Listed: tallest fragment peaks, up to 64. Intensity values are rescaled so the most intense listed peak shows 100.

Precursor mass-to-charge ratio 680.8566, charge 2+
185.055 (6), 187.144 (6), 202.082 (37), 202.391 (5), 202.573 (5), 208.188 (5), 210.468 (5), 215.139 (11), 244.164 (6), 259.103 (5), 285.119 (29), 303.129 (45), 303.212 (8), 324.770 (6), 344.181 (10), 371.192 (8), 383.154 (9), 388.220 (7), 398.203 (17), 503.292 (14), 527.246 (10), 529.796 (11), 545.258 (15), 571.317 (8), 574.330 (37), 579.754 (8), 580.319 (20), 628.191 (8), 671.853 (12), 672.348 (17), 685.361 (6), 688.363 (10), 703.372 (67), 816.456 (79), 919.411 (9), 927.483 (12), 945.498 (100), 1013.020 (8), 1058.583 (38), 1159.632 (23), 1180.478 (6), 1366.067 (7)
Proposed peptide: SNTLEIEAAERK
Probability: 99%
Close rivals: none in contention
Mods: none; Chemical formula: C56H97N17O22; Precursor error: -0.6 ppm; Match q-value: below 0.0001; Protein: Putative lipid-binding protein (CTHT_0056130, G0SC68); Protein positions: 14-25; Observed mass: 1359.699 Da
Fragment annotation: 303.212 y(2); 503.292 y(4); 574.330 y(5); 703.372 y(6); 816.456 y(7); 945.498 y(8); 1058.583 y(9); 529.796 y(9)(2+); 1159.632 y(10); 580.319 y(10)(2+); 202.082 b(2); 303.129 b(3); 545.258 b(5); 685.361 y(6)-18; 927.483 y(8)-18; 571.317 y(10)-18(2+); 185.055 b(2)-17; 285.119 b(3)-18; 398.203 b(4)-18; 527.246 b(5)-18; 671.853 precursor-18(2+); 672.348 precursor-17(2+); 187.144 int TL-28; 215.139 int TL; 344.181 int TLE

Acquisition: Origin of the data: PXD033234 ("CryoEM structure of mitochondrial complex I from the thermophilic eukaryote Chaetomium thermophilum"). In terms of species, the sample is from Thermochaetoides thermophila. Conditions of this sample: material: purified mitochondrial complex I. Protease used: trypsin. Acquisition details: instrument Orbitrap Fusion Lumos, fragmentation HCD.